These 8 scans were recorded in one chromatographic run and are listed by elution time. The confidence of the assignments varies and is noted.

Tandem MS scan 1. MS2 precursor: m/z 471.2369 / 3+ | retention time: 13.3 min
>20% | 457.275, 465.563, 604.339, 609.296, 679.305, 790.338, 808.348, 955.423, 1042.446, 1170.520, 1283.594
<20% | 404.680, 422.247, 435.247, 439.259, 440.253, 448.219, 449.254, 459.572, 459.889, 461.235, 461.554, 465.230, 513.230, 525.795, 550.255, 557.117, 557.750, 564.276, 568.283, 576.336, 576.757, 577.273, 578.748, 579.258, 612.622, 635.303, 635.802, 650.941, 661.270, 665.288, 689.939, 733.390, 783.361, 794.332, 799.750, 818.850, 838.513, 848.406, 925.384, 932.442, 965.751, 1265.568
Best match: KLGASFEDDC(+57.02)K(+14.02)K (prob. 75%); or KLGASFEDDC(+57.02)KK(+14.02) (prob. 5%); or KLGASFEDD(+14.02)C(+57.02)KK (prob. 5%)
Ions assigned for the leading candidate: y_3 (449.254), y_4 (564.276), y_5 (679.305), y_6 (808.348), y_6^2+ (404.680), y_7 (955.423), y_8 (1042.446), y_10 (1170.520), y_11 (1283.594), b_5 (457.275), b_6 (604.339), b_7 (733.390), b_8 (848.406), b_11 (1265.568), y_6-H2O (790.338), y_10-H2O^2+ (576.757), b_5-H2O (439.259), b_5-NH3 (440.253), prec-H2O^3+ (465.230), prec-NH3^3+ (465.563)

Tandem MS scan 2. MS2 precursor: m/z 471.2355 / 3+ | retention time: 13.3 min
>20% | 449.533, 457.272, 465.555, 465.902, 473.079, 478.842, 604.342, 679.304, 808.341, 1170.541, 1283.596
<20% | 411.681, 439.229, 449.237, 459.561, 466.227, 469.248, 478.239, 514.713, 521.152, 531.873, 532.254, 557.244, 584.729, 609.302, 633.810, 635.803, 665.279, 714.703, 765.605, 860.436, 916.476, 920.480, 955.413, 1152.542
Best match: unknown

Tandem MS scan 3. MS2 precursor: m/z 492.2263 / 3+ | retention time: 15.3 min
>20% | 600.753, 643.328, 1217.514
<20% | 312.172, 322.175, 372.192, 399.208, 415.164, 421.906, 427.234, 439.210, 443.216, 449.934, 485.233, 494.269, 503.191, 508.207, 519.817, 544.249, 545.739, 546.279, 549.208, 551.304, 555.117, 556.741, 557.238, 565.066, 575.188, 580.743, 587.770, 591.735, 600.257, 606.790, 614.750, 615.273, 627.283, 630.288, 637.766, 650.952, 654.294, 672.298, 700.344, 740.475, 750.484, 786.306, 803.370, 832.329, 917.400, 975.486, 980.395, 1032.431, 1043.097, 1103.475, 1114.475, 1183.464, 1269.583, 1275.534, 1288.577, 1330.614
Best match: (+57.02)-SINADNC(+57.02)PFSHR (prob. 75%)
Ions assigned: y_3 (399.208), y_4 (546.279), y_5 (643.328), y_5^2+ (322.175), y_6 (803.370), y_7 (917.400), y_8 (1032.431), y_9 (1103.475), y_10 (1217.514), y_11 (1330.614), b_3 (372.192), b_6 (672.298), b_7 (832.329), y_8-NH3^2+ (508.207), y_10-H2O^2+ (600.257), y_10-NH3^2+ (600.753), b_6-H2O (654.294)

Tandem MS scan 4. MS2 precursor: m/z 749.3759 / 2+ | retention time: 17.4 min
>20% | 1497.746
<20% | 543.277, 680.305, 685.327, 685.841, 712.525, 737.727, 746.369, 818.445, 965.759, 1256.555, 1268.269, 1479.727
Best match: not identified

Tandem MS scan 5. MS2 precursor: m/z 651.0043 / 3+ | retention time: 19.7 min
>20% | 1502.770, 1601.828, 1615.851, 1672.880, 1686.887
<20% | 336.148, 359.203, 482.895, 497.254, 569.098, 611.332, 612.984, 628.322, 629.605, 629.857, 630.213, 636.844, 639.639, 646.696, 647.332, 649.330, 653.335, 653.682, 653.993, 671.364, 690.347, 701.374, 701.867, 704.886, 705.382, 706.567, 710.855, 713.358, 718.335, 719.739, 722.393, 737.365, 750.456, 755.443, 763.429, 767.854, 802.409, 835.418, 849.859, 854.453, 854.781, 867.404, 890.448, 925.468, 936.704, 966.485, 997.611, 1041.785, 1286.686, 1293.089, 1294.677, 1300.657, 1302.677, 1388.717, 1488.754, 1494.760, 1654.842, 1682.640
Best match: none found

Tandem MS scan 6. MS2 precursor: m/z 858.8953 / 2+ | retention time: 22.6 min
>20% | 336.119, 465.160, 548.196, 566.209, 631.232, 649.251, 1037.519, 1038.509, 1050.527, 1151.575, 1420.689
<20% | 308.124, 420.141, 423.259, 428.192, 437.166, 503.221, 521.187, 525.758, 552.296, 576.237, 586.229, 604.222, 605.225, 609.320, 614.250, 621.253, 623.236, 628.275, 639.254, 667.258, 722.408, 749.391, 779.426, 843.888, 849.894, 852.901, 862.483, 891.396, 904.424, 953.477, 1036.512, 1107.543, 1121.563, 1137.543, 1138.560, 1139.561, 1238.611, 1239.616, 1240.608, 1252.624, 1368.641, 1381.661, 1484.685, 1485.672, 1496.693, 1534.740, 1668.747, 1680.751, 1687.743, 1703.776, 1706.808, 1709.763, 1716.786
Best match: AYDETTPC(+57.02)GLGEYLK (prob. 90%)
Mass error: +2.8 ppm | Residues the ladder does not order: A1-E4, P7-C8, Y13-K15
Ions assigned: y_3 (423.259), y_4 (552.296), y_5 (609.320), y_6 (722.408), y_7 (779.426), y_9 (1036.512), y_10 (1137.543), y_11 (1238.611), prec-H2O^2+ (849.894)

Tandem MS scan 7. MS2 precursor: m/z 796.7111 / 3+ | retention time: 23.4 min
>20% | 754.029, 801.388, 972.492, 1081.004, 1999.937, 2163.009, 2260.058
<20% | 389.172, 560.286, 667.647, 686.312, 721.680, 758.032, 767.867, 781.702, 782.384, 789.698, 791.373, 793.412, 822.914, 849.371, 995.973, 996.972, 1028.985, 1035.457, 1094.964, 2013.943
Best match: (+57.02)-APYPEAYWFSFPNTC(+57.02)PQKK (prob. 30%)
Ions assigned: y_8 (972.492), y_9^2+ (560.286), y_16 (1999.937), y_17 (2163.009), y_18 (2260.058), b_6 (686.312), b_7 (849.371), b_8 (1035.457)

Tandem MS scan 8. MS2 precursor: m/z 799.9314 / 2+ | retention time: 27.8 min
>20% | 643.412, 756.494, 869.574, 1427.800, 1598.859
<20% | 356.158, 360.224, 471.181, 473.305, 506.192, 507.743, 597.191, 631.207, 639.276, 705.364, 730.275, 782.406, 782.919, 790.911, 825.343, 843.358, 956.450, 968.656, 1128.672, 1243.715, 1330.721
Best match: (+57.02)-NPSDC(+57.02)LLLGVLNVK (prob. 90%)
Mass error: -1.0 ppm | Residues the ladder does not order: L6-V10, N12-K14
Ions assigned: y_3 (360.224), y_4 (473.305), y_9 (968.656), y_10 (1128.672), y_11 (1243.715), y_12 (1330.721), y_13 (1427.800), b_3 (356.158), b_4 (471.181), b_5 (631.207), prec-H2O^2+ (790.911), prec (1598.859)

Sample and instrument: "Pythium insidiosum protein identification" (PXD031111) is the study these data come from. The sample under study is from Pythium sp. PV So7. The study profiles the secreted/extracellular proteome (secretome) of the human and animal pathogenic oomycete Pythium insidiosum, strain Pi-S, a clinical isolate. Cell-free culture filtrates from cultures grown at ambient (25 °C) and body (37 °C) temperature were analysed in duplicate to find temperature-responsive secreted proteins. Experimental condition: strain: Pi-S; material: cell-free culture filtrate; medium: Sabouraud dextrose broth; time: 7 days; treatment: 37 °C (body temperature). The protease used was trypsin. Acquired on Bruker Daltonics micrOTOF series.